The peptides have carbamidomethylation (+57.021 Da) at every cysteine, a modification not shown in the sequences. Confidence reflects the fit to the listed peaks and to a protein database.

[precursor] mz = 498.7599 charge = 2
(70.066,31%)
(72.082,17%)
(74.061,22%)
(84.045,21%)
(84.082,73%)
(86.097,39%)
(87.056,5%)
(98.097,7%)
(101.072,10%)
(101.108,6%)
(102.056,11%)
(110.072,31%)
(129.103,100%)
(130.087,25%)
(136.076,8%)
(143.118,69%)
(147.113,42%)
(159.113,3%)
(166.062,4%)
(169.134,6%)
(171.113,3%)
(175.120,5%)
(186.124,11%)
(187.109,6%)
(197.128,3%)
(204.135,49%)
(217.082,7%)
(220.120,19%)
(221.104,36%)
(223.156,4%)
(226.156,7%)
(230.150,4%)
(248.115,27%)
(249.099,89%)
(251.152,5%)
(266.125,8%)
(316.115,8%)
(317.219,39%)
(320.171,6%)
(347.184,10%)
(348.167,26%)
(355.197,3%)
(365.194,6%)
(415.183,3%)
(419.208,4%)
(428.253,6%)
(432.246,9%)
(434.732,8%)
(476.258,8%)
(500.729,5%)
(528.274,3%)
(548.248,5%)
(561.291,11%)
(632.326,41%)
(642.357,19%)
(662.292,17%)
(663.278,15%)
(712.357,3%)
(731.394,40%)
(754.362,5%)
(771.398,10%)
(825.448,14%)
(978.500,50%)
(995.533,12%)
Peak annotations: 147.113 is y1, 204.135 is y2, 317.219 is y3, 432.246 is y4, 561.291 is y5, 632.326 is y6, 731.394 is y7, 434.732 is y8^2, 266.125 is b2, 365.194 is b3, 129.103 is y1-H2O, 130.087 is y1-NH3, 186.124 is y2-H2O, 187.109 is y2-NH3, 248.115 is b2-H2O, 249.099 is b2-NH3, 347.184 is b3-H2O, 348.167 is b3-NH3, 419.208 is b4-NH3, 548.248 is b5-NH3, 662.292 is b6-H2O, 663.278 is b6-NH3, 101.072 is a1, 143.118 is VA-CO internal, 171.113 is VA internal, 316.115 is AED internal, 415.183 is VAED internal, 72.082 is imm. V, 84.045 is imm. E-H2O, 84.082 is imm. K-NH3, 86.097 is imm. L/I, 101.108 is imm. K, 102.056 is imm. E, 110.072 is imm. H
Interpretation: QHVAEDLGK
Confidence: 99%
Modified residues: none
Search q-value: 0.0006
Neutral mass: 995.505 Da
Termini: one end was not made by the enzyme
Residues the ladder does not order: none

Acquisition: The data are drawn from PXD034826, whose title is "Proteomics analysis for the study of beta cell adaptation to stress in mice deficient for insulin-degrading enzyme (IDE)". This one is from Mus musculus. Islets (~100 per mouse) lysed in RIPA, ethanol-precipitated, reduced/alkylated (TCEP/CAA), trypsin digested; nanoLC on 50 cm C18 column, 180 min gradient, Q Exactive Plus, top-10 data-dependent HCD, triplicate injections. Experimental condition: strain: NOD; material: pancreatic islets. Proteolysis was carried out with trypsin. Where isotope peaks gave a fragment's charge, it was converted to its singly charged m/z.